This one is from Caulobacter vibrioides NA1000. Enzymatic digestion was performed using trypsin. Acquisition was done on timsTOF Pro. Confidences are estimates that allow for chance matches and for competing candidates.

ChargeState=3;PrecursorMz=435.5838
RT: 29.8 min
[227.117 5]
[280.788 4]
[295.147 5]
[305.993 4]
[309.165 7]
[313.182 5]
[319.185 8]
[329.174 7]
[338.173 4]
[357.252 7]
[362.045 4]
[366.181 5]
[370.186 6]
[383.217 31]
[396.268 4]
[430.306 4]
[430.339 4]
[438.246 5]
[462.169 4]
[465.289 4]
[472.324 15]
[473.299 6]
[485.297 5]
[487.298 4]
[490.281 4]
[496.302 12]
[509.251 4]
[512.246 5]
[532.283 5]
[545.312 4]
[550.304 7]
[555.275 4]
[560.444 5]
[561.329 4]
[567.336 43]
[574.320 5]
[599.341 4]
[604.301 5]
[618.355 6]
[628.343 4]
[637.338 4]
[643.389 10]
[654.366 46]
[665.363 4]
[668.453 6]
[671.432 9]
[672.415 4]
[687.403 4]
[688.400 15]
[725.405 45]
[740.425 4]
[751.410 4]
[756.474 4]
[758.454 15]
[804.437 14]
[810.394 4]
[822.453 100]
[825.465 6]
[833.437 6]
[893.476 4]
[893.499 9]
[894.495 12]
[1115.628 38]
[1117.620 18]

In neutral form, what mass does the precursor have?
1303.730 Da, the result of (m/z minus 1.00728) times 3.

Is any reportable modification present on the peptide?
The answer is no.

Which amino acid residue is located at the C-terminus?
Arginine, written R.

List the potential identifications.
{"GIQLAPASALAHR": 0.99}

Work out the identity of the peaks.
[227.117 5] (none)
[280.788 4] (none)
[295.147 5] (y2-NH3)
[305.993 4] (none)
[309.165 7] (none)
[313.182 5] (none)
[319.185 8] (none)
[329.174 7] (none)
[338.173 4] (none)
[357.252 7] (none)
[362.045 4] (none)
[366.181 5] (y3-NH3)
[370.186 6] (none)
[383.217 31] (y3)
[396.268 4] (none)
[430.306 4] (none)
[430.339 4] (none)
[438.246 5] (y9-H2O^2)
[462.169 4] (none)
[465.289 4] (b5-H2O)
[472.324 15] (none)
[473.299 6] (none)
[485.297 5] (none)
[487.298 4] (none)
[490.281 4] (none)
[496.302 12] (y4)
[509.251 4] (none)
[512.246 5] (none)
[532.283 5] (none)
[545.312 4] (none)
[550.304 7] (y5-NH3)
[555.275 4] (none)
[560.444 5] (none)
[561.329 4] (none)
[567.336 43] (y5)
[574.320 5] (none)
[599.341 4] (none)
[604.301 5] (none)
[618.355 6] (none)
[628.343 4] (none)
[637.338 4] (y6-NH3)
[643.389 10] (none)
[654.366 46] (y6)
[665.363 4] (none)
[668.453 6] (none)
[671.432 9] (none)
[672.415 4] (none)
[687.403 4] (none)
[688.400 15] (none)
[725.405 45] (y7)
[740.425 4] (none)
[751.410 4] (none)
[756.474 4] (none)
[758.454 15] (none)
[804.437 14] (y8-H2O)
[810.394 4] (none)
[822.453 100] (y8)
[825.465 6] (none)
[833.437 6] (none)
[893.476 4] (none)
[893.499 9] (y9)
[894.495 12] (none)
[1115.628 38] (none)
[1117.620 18] (y11-NH3)

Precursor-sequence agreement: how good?
Theoretical m/z = 435.5860, thus error = -5.0 ppm.

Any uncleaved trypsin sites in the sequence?
Count: 0.

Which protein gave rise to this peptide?
Polysaccharide deacetylase cpaM (cpaM, A0A0H3CCI5), residues 382 to 394.

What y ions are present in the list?
y3, y4, y5, y6, y7, y8 and y9.